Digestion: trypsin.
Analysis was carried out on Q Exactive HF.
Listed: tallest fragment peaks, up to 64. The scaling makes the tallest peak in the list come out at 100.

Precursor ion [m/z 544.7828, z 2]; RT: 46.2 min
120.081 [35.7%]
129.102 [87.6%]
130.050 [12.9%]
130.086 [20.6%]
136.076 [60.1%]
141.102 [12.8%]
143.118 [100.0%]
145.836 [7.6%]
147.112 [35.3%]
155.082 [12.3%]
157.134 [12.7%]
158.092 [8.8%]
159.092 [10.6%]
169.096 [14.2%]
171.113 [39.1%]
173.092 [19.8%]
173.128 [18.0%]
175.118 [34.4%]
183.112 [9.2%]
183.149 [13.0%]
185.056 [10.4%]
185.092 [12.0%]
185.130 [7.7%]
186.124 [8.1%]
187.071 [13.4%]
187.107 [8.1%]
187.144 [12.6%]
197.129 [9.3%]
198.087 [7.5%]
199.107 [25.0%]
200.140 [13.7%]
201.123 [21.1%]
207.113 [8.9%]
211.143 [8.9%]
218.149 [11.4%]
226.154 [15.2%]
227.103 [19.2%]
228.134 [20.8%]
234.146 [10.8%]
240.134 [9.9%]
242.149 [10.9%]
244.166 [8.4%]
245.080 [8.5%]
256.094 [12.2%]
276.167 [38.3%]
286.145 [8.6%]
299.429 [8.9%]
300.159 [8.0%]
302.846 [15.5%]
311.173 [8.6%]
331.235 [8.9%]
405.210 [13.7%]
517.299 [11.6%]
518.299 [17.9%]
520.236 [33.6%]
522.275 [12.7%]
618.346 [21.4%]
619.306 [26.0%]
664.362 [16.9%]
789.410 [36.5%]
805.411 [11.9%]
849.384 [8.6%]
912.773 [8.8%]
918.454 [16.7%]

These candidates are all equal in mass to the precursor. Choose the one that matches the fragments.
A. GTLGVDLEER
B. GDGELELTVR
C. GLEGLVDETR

Answer: C
How many b and y ions does each candidate match? 1 for A, 1 for B and 9 for C.

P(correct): 0.99
Peak annotations: 143.118: a2, 158.092: y1-NH3, 171.113: b2, 175.118: y1, 276.167: y2, 300.159: b3, 405.210: y3, 520.236: y4, 619.306: y5, 789.410: y7, 918.454: y8